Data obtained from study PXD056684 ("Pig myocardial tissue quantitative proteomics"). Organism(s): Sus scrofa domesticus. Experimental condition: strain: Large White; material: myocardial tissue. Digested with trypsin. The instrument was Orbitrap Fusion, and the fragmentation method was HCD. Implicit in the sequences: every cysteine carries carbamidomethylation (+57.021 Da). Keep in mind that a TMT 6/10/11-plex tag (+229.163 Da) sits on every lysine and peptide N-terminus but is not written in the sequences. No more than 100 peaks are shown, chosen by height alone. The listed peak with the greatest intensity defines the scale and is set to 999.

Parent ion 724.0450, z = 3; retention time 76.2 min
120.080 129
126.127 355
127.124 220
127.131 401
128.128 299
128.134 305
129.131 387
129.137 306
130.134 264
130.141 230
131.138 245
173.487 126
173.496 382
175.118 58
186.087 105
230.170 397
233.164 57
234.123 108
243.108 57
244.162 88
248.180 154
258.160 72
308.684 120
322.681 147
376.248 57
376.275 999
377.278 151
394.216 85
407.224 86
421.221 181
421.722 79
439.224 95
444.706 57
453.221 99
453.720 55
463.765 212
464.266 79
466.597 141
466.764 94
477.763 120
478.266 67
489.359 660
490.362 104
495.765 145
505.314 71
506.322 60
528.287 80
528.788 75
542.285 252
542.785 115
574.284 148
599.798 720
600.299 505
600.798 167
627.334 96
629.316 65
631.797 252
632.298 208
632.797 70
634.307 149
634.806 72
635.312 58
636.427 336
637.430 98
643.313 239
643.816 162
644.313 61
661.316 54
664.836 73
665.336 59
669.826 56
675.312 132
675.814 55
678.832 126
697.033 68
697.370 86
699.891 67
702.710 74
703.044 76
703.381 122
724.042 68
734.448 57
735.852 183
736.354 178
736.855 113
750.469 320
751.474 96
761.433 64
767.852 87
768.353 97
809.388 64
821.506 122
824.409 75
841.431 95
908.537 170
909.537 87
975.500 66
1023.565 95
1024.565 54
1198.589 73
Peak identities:
y1 +K: 376.275
y2 +I: 489.359
y3 +F: 636.427
y4 +N: 750.469
y5 +A: 821.506
y6 +S: 908.537
y7 +D: 1023.565
b2^2+ +RE: 258.160
b3^2+ +E: 322.681
b5^2+ +M(+15.99)N: 453.221
b7^2+ +LE: 574.284
b8^2+ +D: 631.797
b9^2+ +S: 675.312
b11^2+ +AN: 767.852
b3-17: 627.334
b5-64: 841.431
b5-17^2+: 444.706
b8-64: 1198.589
prec-64^3+: 702.710
prec^3+: 724.042
immonium F: 120.080
intact tag: 230.170
reporter ion: 126.127
reporter ion: 127.124
reporter ion: 127.131
reporter ion: 128.128
reporter ion: 128.134
reporter ion: 129.131
reporter ion: 129.137
reporter ion: 130.134
reporter ion: 130.141
reporter ion: 131.138
y1 13C: 377.278
b5^2+ 13C: 453.720
y2 13C: 490.362
b8^2+ 13C: 632.298
b8^2+ 13C2: 632.797
y3 13C: 637.430
b9^2+ 13C: 675.814
prec-64^3+ 13C: 703.044
prec-64^3+ 13C2: 703.381
y4 13C: 751.474
b11^2+ 13C: 768.353
y6 13C: 909.537
y7 13C: 1024.565
Possible sequences: {"REEM(+15.99)NLEDSANFIK": "99%"}
Molecular formula: C87[13C]8H154N22[15N]2O31S; Theoretical neutral mass: 2169.1142 Da; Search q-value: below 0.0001; Observed mass: 2169.113 Da; Stretches of unproven order: R1-E2, M4-N5, L6-E7